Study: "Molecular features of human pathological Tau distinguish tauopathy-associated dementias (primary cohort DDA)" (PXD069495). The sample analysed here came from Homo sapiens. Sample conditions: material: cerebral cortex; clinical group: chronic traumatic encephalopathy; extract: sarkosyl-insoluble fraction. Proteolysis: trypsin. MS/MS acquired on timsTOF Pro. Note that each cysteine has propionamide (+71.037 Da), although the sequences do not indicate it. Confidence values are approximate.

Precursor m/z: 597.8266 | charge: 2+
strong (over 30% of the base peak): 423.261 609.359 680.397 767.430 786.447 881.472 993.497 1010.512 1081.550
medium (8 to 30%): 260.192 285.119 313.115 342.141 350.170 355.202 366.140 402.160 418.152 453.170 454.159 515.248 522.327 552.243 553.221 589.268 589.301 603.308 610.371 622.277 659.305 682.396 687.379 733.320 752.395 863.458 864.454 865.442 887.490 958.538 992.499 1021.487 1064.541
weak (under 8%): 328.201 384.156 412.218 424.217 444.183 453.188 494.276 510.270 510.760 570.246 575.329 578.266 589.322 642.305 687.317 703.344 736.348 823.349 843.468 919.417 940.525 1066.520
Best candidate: LAENSASVYIK
Assignment confidence: 99%
Alternatives: none
Chemical formula: C53H87N13O18
Theoretical neutral mass: 1193.6292 Da
Precursor error: +7.9 ppm
Bonds covered: 8 of 10
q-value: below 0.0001
From protein: Cullin-3 (CUL3, Q13618)
Protein positions: 225-235
Protein's organism: Homo sapiens
Termini: one end was not made by the enzyme
Stretches of unproven order: Y9-K11
What each peak is: internal-SVY at 350.17, internal-AENS at 402.16, y(3) at 423.26, b(5) at 515.25, y(4) at 522.33, parent-17(2+) at 589.30, y(5) at 609.36, y(6) at 680.40, y(7) at 767.43, y(8)-18 at 863.46, y(8)-17 at 864.45, y(8) at 881.47, y(9)-18 at 992.50, y(9)-17 at 993.50, y(9) at 1010.51, y(10) at 1081.55